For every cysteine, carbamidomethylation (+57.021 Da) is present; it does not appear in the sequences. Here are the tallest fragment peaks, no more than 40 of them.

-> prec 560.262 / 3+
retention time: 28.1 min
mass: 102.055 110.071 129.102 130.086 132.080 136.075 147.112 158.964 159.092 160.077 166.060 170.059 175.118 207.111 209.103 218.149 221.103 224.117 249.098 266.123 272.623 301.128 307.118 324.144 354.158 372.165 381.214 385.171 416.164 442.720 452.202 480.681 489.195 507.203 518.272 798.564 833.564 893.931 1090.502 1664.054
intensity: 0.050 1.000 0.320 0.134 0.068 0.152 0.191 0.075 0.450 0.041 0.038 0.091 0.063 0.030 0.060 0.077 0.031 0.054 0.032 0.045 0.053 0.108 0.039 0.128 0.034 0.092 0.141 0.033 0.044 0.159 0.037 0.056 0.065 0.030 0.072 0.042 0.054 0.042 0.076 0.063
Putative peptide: WHQHGSDELAHYAK
Probability: 99%
Other candidates: -
Mods: none | Monoisotopic mass: 1677.7648 Da | Order not fixed by the main ion series: W1-H2, G5-E8, L9-A10
Assignments:
  110.071 imm. H
  159.092 imm. W
  129.102 y1-H2O
  147.112 y1
  136.075 imm. Y
  381.214 y3
  130.086 y1-NH3
  324.144 b2
  301.128 HY internal
  372.165 AHY internal
  218.149 y2
  1090.502 y10
  518.272 y4
  489.195 b8 2+
  209.103 AH internal
  480.681 b8-NH3 2+
  102.055 imm. E
  266.123 HQ internal
  416.164 b7-NH3 2+
  452.202 b3

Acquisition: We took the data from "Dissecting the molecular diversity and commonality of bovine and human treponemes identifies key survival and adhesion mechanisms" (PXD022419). The digestion used trypsin. Which instrument? Q Exactive.